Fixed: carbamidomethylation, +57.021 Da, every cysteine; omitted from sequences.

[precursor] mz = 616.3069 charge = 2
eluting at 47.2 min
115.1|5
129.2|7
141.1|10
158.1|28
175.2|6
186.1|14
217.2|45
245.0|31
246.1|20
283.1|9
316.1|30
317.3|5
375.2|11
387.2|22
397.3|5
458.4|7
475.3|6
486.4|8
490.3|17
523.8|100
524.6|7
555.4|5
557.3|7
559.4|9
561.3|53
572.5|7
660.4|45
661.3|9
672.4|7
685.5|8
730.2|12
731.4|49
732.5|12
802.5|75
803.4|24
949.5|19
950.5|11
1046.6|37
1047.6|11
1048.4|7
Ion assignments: 175.2 y1+ +R; 375.2 y3+ +EA; 490.3 y4+ +D; 561.3 y5+ +A; 660.4 y6+ +V; 731.4 y7+ +A; 802.5 y8+ +A; 949.5 y9+ +F; 475.3 y9++; 1046.6 y10+ +P; 523.8 y10++; 559.4 y11++ +A; 186.1 b2+ +NA; 283.1 b3+ +P; 555.4 b6-NH3+; 158.1 a2+ or y1-NH3+; 661.3 y6+ iso1; 732.5 y7+ iso1; 803.4 y8+ iso1; 950.5 y9+ iso1; 1047.6 y10+ iso1
Leading candidate: NAPFAAVADEAR 99%
Mods: none | Monoisotopic mass: 1230.5993 Da | Explained intensity: 69% | Protein: GMP synthase [glutamine-hydrolyzing] (guaA, A0A1S1P2W7) | Position in protein: 158-169 | Order taken from the database: E10-A11

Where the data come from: Organism(s): Methylorubrum extorquens PA1. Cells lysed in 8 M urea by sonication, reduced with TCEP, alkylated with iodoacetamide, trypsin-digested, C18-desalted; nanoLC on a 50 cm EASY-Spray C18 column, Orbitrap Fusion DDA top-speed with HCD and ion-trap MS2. Sample conditions: strain: PA1; material: bacterial cells. Proteolytic enzyme: trypsin. The measurements used Orbitrap Fusion as the mass spectrometer and HCD for fragmentation. Expect fragment mass errors of up to 0.5 m/z.